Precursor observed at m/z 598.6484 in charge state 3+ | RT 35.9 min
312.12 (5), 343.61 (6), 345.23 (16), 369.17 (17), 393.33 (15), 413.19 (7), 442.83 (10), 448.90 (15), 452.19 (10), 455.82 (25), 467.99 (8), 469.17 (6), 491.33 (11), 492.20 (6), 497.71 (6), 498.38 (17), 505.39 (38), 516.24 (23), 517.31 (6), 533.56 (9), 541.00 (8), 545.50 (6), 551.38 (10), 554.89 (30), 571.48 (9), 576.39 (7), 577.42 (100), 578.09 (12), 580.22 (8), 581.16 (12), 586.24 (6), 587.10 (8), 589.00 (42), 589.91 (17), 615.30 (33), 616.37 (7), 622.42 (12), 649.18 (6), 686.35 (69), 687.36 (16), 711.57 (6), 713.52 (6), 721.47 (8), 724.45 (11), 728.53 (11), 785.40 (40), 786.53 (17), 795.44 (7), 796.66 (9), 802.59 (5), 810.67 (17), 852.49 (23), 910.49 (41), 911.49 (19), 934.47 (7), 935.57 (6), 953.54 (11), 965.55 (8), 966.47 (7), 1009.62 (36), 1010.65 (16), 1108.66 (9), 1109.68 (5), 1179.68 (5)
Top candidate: LRDIPEADVVAVM[Oxidation]GHR, 99%
PTMs: oxidation on M13 | Molecular formula: C76H128N24O24S | Calculated mass: 1792.9254 Da | Share of listed intensity explained: 65% | Bonds covered: 11 of 15 | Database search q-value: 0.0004 | Precursor neutral mass: 1792.923 Da
Labelled peaks: 577.42 (b5-H2O), 686.35 (y6), 910.49 (b8), 785.40 (y7), 505.39 (b9^2+), 1009.62 (b9), 615.30 (y5), 554.89 (b10^2+), 455.82 (b8^2+), 516.24 (y4), 911.49 (b8 13C), 369.17 (y3), 498.38 (b4), 810.67 (b15^2+), 786.53 (y7 13C), 687.36 (y6 13C), 1010.65 (b9 13C), 393.33 (y7^2+), 491.33 (y9-H2O^2+), 724.45 (b6), 442.83 (y8^2+), 1108.66 (b10), 795.44 (b7), 616.37 (y5 13C), 517.31 (y4 13C), 713.52 (b13^2+), 343.61 (y6^2+), 312.12 (y2), 1179.68 (b11), 1109.68 (b10 13C)

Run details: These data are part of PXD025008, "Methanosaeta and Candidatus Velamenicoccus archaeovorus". Recorded for this sample: run type: fraction series; organism: Methanosaeta and Candidatus Velamenicoccus archaeovorus (enrichment culture); material: cells; medium: methanogenic medium with limonene as carbon source; fraction: gel slice 10. Protein digestion was performed with trypsin. The instrument in this experiment was LTQ Orbitrap Velos; ions were fragmented by CID. Expect fragment mass errors of up to 0.5 m/z.